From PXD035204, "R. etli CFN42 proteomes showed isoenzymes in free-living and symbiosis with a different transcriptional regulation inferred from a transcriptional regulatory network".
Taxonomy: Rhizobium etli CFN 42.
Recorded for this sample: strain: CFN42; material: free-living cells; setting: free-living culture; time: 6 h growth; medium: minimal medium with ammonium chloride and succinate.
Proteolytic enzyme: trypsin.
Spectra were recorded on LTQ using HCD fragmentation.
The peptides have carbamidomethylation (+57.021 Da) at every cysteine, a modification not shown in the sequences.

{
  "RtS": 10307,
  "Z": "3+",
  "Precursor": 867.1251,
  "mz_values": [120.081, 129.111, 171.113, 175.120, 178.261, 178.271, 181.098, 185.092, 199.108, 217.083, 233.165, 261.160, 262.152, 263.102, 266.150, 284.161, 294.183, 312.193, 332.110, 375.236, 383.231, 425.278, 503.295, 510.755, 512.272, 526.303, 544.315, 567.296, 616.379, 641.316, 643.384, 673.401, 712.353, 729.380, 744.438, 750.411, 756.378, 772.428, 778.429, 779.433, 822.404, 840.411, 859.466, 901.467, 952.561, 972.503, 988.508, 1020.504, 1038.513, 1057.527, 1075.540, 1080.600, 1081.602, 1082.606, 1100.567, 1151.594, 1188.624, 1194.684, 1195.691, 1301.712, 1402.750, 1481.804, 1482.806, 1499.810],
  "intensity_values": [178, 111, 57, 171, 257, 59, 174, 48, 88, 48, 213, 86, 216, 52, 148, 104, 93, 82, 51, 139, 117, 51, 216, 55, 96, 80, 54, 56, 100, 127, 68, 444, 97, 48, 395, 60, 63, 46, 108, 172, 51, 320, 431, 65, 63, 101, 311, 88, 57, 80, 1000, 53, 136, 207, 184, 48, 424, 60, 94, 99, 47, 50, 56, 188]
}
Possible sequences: {"FLPSVVEEAQPTLLSEDAGLQISR": "99%"}
Formula: C115H187N29O39 | Source protein: Hypothetical conserved protein (RHE_CH01810, Q2K983) | Position in protein: 208-231 | Species: Rhizobium etli | Neutral mass: 2598.353 Da | Order not shown by the fragments: F1-L2, P3-V5
Fragment ions: imm. F 120.081, int. GL 171.113, y1 175.120, int. PT-H2O 181.098, int. PS 185.092, int. PT 199.108, int. SE 217.083, a2 233.165, b2 261.160, y2 262.152, int. PSV-H2O 266.150, int. PSV 284.161, int. PTL-H2O 294.183, int. PTL 312.193, int. SED 332.110, y3 375.236, int. PSVV 383.231, int. PTLL 425.278, y4 503.295, int. PSVVE 512.272, b5-H2O 526.303, b5 544.315, y5 616.379, int. PSVVEE 641.316, b6 643.384, y6 673.401, y7 744.438, y14++ 750.411, b7 772.428, y8 859.466, b8 901.467, b9 972.503, y9 988.508, y10-H2O 1057.527, y10 1075.540, b10 1100.567, y11 1188.624, y12 1301.712, y13 1402.750, y14-H2O 1481.804, y14-H2O isotope 1482.806, y14 1499.810